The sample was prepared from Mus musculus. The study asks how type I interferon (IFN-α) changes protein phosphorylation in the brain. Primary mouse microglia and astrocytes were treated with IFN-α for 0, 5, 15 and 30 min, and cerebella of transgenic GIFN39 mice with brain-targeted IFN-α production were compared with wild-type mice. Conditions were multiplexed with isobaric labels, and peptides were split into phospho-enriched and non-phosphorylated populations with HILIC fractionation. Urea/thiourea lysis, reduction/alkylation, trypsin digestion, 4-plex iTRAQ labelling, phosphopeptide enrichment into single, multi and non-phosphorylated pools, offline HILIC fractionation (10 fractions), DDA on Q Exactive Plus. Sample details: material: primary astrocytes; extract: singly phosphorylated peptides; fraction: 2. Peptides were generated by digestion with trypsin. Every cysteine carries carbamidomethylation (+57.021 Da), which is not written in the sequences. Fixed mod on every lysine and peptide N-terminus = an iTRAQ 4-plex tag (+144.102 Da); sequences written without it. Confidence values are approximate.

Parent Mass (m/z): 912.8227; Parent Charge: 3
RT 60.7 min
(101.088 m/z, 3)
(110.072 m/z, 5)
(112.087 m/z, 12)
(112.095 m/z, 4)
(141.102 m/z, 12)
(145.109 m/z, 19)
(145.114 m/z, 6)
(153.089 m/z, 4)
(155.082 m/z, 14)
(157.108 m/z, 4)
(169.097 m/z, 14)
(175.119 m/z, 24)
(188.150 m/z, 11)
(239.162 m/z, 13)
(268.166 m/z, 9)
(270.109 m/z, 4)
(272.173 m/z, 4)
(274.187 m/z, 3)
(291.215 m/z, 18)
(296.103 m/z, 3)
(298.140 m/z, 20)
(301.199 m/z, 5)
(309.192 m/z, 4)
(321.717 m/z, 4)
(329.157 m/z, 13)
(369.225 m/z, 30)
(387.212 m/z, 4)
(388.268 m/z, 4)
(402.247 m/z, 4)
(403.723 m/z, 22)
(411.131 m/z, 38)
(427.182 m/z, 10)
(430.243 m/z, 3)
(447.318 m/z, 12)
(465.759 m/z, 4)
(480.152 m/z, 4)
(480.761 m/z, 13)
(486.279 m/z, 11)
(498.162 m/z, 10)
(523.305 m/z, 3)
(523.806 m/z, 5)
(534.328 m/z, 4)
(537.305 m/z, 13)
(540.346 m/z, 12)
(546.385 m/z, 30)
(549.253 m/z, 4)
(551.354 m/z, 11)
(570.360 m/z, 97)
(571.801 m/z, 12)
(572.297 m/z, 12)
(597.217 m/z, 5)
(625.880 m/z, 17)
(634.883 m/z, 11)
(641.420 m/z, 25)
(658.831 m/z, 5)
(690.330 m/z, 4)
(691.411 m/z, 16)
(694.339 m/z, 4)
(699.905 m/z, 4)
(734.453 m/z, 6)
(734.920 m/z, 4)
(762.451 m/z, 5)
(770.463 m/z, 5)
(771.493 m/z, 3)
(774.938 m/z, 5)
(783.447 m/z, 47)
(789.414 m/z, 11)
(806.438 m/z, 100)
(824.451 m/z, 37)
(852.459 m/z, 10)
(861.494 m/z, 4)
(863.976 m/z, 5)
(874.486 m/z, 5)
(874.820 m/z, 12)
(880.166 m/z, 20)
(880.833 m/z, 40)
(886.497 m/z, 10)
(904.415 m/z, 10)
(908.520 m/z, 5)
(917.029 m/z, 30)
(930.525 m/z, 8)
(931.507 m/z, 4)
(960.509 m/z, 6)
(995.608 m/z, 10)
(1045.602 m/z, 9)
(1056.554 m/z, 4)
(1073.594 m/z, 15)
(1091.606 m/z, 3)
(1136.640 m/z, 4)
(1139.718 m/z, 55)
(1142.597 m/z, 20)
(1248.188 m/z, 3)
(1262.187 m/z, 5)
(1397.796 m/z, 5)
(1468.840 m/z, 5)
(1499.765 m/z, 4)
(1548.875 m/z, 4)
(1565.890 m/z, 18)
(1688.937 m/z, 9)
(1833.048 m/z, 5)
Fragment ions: 175.12 y1 +R, 272.17 y2 +P, 369.23 y3 +P, 641.42 y4 +K, 770.46 y5 +E, 1139.72 y7 +PK, 570.36 y7^2, 634.88 y8^2 +E, 1397.80 y9 +E, 1468.84 y10 +A, 734.92 y10^2, 1565.89 y11 +P, 783.45 y11^2, 1833.05 y14 +PGL, 917.03 y14^2, 551.35 b3 +IHR, 904.42 b6 +AS[Phospho]D, 157.11 y1-H2O, 625.88 y8-H2O^2, 1548.88 y11-NH3, 774.94 y11-NH3^2, 908.52 y14-NH3^2, 534.33 b3-NH3, 691.41 b5-H3PO4, 806.44 b6-H3PO4, 403.72 b6-H3PO4^2, 960.51 b8-H3PO4, 480.76 b8-H3PO4^2, 1073.59 b9-H3PO4, 537.31 b9-H3PO4^2, 1499.77 b13-H3PO4, 880.17 precursor-H3PO4^3, 141.10 internal-PA-CO, 155.08 internal-PG, 169.10 internal-PA, 268.17 internal-PGL, 270.11 internal-DPG, 298.14 internal-PAE, 402.25 internal-KE, 427.18 internal-PAEE, 771.49 internal-PKEK, 110.07 imm H, 112.09 imm R-NH3, 145.11 whole tag
Best match: IHRAS[Phospho]DPGLPAEEPKEKPPR
Assignment confidence: 0.99
Molecular formula: C109[13C]9H195N33[15N]3O36P
Monoisotopic mass: 2735.4485 Da
Backbone bonds with an ion: 12 of 19
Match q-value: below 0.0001
Source protein: Multifunctional protein CAD (Cad, B2RQC6)
Protein positions: 1855-1874
Species: Mus musculus
Observed mass: 2735.446 Da
Order not fixed by the main ion series: I1-R3, A4-D6, P7-L9, P14-K15